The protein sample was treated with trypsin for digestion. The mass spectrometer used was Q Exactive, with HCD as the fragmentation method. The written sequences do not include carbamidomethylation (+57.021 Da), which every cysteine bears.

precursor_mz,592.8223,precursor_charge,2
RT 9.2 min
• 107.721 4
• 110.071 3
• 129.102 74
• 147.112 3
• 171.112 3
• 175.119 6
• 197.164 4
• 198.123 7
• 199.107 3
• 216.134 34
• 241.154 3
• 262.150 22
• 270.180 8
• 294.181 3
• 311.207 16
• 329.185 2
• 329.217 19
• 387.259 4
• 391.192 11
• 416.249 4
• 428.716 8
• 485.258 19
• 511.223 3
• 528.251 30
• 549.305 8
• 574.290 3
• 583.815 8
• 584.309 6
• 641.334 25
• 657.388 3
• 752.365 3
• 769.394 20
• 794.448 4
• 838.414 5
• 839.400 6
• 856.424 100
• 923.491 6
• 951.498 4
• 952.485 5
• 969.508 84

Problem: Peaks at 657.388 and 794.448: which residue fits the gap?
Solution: gap=137.060; residue=histidine (H); residue mass=137.059

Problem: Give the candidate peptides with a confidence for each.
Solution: SKLSQLHESR
Match confidence: 99%

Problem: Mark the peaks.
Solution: y1 175.119; y2 262.150; y3 391.192; y4 528.251; y5 641.334; y6 769.394; y7 856.424; y7++ 428.716; y8 969.508; y8++ 485.258; y9++ 549.305; b2 216.134; b3 329.217; b4 416.249; b6 657.388; b7 794.448; b8 923.491; y4-NH3 511.223; y6-NH3 752.365; y7-H2O 838.414; y7-NH3 839.400; y8-H2O 951.498; y8-NH3 952.485; b2-H2O 198.123; b2-NH3 199.107; b3-H2O 311.207; parent-H2O++ 583.815; parent-NH3++ 584.309; imm(H) 110.071

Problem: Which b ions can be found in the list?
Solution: b2, b3, b4, b6, b7 and b8.

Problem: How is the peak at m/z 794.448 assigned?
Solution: mz=794.448; ion=b7; description=the first 7 residues (SKLSQLH), charge 1+

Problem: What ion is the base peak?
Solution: m/z 856.424 is assigned as y7, that is, the last 7 residues (SQLHESR), charge 1+.